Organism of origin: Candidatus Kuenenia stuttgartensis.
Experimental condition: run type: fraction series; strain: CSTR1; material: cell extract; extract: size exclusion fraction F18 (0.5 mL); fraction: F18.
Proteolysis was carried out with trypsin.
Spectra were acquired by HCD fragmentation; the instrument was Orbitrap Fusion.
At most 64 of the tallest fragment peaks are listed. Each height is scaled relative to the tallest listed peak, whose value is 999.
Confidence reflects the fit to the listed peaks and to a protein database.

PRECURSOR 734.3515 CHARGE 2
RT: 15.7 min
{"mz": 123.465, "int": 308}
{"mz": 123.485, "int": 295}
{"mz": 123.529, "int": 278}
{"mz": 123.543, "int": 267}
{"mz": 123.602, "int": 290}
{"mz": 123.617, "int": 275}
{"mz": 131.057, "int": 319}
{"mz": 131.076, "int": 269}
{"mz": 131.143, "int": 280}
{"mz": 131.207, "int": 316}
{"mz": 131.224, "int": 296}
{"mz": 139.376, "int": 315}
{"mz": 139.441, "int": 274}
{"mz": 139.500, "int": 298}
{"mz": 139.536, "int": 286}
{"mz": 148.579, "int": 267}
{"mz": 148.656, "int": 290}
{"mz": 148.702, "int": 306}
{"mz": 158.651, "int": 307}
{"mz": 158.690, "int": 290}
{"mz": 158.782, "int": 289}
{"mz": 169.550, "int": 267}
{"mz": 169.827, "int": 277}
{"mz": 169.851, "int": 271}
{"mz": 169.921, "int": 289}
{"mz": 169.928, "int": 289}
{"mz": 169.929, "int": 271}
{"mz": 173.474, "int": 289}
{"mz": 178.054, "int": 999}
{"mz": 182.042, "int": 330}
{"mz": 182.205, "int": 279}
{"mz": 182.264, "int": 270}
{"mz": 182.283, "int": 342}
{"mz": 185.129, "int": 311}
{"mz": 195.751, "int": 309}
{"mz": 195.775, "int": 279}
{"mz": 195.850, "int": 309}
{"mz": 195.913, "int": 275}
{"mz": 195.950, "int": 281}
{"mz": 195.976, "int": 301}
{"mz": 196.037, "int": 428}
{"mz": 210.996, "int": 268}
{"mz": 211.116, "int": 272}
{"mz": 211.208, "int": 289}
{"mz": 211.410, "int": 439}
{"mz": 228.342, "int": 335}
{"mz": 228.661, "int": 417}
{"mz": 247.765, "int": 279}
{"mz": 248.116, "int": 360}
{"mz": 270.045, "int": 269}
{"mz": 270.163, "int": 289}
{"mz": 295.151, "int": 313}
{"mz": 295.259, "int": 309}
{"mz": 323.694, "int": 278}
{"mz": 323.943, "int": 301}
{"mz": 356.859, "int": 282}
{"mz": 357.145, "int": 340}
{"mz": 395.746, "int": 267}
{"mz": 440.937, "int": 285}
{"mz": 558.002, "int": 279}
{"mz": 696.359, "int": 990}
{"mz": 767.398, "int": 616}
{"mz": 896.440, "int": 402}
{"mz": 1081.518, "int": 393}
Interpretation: LADSGQEAPSYTTK, probability 0.85
PTMs: none | Theoretical neutral mass: 1466.6889 Da | Precursor mass error: -0.3 ppm | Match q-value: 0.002 | Organism: Kuenenia stuttgartiensis | Order not fixed by the main ion series: L1-A2, D3-S4, G5-Q6, P9-K14
Peak labels:
696.359,y6
767.398,y7
896.440,y8
1081.518,y10
185.129,b2